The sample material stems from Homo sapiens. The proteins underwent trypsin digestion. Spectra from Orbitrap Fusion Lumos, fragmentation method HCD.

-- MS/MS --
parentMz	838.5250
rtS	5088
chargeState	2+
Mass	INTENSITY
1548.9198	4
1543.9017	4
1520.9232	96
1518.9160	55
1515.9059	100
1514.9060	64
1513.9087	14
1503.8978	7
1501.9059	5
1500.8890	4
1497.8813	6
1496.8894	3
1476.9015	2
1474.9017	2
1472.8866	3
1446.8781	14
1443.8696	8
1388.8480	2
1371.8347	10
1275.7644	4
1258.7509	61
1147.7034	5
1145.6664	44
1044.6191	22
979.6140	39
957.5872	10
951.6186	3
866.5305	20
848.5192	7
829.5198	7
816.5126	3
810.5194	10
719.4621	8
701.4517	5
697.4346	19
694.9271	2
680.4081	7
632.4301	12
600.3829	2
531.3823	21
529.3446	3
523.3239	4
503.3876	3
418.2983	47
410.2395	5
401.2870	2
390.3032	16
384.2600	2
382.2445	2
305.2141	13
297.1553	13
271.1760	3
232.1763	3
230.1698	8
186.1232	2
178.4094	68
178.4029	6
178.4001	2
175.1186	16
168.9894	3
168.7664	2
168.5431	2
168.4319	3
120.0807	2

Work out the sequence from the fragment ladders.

For the precursor at m/z 838.5250 in charge state 2+, the neutral mass is 1675.035 Da.

Starting from water plus a proton (19.018), the y series reads from the C-terminus:
y1 175.1186: +156.1008 = R
y3 401.2870: +226.1684 = maybe L/I + L/I
y4 529.3446: +128.0576 = Q
y5 600.3829: +71.0383 = A
y6 697.4346: +97.0517 = P
y7 810.5194: +113.0848 = L/I
y8 957.5872: +147.0678 = F
y9 1044.6191: +87.0319 = S
y10 1145.6664: +101.0473 = T
y11 1258.7509: +113.0845 = L/I
Spacing between the final y ion and MH+: 417.29 = L/I with the terminal +304.21

b ions, from the N-terminus, starting at a proton (1.007):
b1 418.2983: +417.2910 = L/I with the terminal +304.21
b2 531.3823: +113.0840 = L/I
b3 632.4301: +101.0478 = T
b4 719.4621: +87.0320 = S
b5 866.5305: +147.0684 = F
b6 979.6140: +113.0835 = L/I
b8 1147.7034: +168.0894 = a mass that would fit A + P
b9 1275.7644: +128.0610 = Q
b10 1388.8480: +113.0836 = L/I
From the final b ion to the whole peptide (MH+ minus water): 269.18 = a mass that would fit L/I + R

The complement of y 175.1186 lies 113.08 from b 1388.8480: L/I

The peptide (tmtpro)-LLTSFLPAQLLR is the match, with a theoretical mass of 1675.036 Da. Telling L from I takes more than these masses.

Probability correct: 99%
Annotated peaks: {"immonium F": 120.0807, "y(1)": 175.1186, "y(2)-NH3": 271.1760, "int(PAQ)": 297.1553, "cleaved tag": 305.2141, "y(3)-NH3": 384.2600, "a(1)": 390.3032, "y(3)": 401.2870, "int(LPAQ)": 410.2395, "b(1)": 418.2983, "a(2)": 503.3876, "int(PAQLL)": 523.3239, "y(4)": 529.3446, "b(2)": 531.3823, "y(5)": 600.3829, "b(3)": 632.4301, "y(6)-NH3": 680.4081, "y(6)": 697.4346, "b(4)-H2O": 701.4517, "b(4)": 719.4621, "y(7)": 810.5194, "parent-H2O++": 829.5198, "b(5)-H2O": 848.5192, "b(5)": 866.5305, "a(6)": 951.6186, "y(8)": 957.5872, "b(6)": 979.6140, "y(9)": 1044.6191, "y(10)": 1145.6664, "b(8)": 1147.7034, "y(11)": 1258.7509, "b(9)": 1275.7644, "b(10)": 1388.8480}